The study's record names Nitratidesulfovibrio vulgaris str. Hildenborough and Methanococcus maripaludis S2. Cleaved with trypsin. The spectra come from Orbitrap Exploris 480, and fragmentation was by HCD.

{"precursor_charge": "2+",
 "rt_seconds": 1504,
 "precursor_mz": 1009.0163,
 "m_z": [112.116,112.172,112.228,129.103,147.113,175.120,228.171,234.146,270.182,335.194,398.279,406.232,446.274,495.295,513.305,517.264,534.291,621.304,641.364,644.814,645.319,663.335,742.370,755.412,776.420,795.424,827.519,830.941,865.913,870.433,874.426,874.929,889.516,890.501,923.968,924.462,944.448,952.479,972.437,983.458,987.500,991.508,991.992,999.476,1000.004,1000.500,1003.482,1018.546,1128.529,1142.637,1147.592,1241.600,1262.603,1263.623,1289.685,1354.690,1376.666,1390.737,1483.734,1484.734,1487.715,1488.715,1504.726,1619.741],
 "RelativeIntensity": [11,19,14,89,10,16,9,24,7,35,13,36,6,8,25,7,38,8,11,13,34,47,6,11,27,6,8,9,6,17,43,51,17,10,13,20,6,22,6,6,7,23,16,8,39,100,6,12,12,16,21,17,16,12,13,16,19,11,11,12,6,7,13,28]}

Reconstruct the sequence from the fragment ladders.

Precursor: m/z 1009.0163; charge: 2+; neutral mass: 2016.018 Da.

The y series is read from the C-terminus and starts from water plus a proton (19.018):
y1 147.113: +128.095 = K
y2 234.146: +87.033 = S
y3 335.194: +101.048 = T
y4 406.232: +71.038 = A
y5 534.291: +128.059 = Q
y6 663.335: +129.044 = E
y7 776.420: +113.085 = L/I
y8 889.516: +113.096 = L/I
y9 1018.546: +129.030 = E
y10 1147.592: +129.046 = E
y11 1262.603: +115.011 = D
y12 1376.666: +114.063 = N
y13 1504.726: +128.060 = Q
y14 1619.741: +115.015 = D
Subtracting the last y ion from MH+: 397.28 = a stretch of undetermined residues

b series read N-terminus first; origin at a proton (1.007):
b 270.182: +269.175 = a gap consistent with L/I + R
b 398.279: +128.097 = K
b 513.305: +115.026 = D
b 641.364: +128.059 = Q
b 755.412: +114.048 = N
b 870.433: +115.021 = D
b 999.476: +129.043 = E
b 1128.529: +129.053 = E
b 1241.600: +113.071 = L/I
b 1354.690: +113.090 = L/I
b 1483.734: +129.044 = E

Partial sequence: <gap 269.175>KDQNDEELLEQATSK. L = Leu or Ile.

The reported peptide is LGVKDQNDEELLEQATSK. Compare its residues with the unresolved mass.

269.175 Da is LGV, whose residues add up to 269.174.
Whole peptide: calculated 2016.001 Da, measured 2016.018.

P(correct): 0.99
Fragment assignments: 129.103 (y(1)-H2O); 147.113 (y(1)); 228.171 (internal VK); 234.146 (y(2)); 270.182 (b(3)); 335.194 (y(3)); 398.279 (b(4)); 406.232 (y(4)); 495.295 (b(5)-H2O); 513.305 (b(5)); 517.264 (y(5)-NH3); 534.291 (y(5)); 621.304 (b(11)^2); 641.364 (b(6)); 645.319 (y(6)-H2O); 663.335 (y(6)); 742.370 (b(13)^2); 755.412 (b(7)); 776.420 (y(7)); 865.913 (y(15)-NH3^2); 870.433 (b(8)); 874.426 (y(15)^2); 874.929 (y(15)^2 M+1); 889.516 (y(8)); 923.968 (y(16)^2); 924.462 (y(16)^2 M+1); 952.479 (y(17)^2); 999.476 (b(9)); 1000.004 (p-H2O^2); 1000.500 (p-NH3^2); 1018.546 (y(9)); 1128.529 (b(10)); 1147.592 (y(10)); 1241.600 (b(11)); 1262.603 (y(11)); 1354.690 (b(12)); 1376.666 (y(12)); 1483.734 (b(13)); 1484.734 (b(13) M+1); 1487.715 (y(13)-NH3); 1488.715 (y(13)-NH3 M+1); 1504.726 (y(13)); 1619.741 (y(14))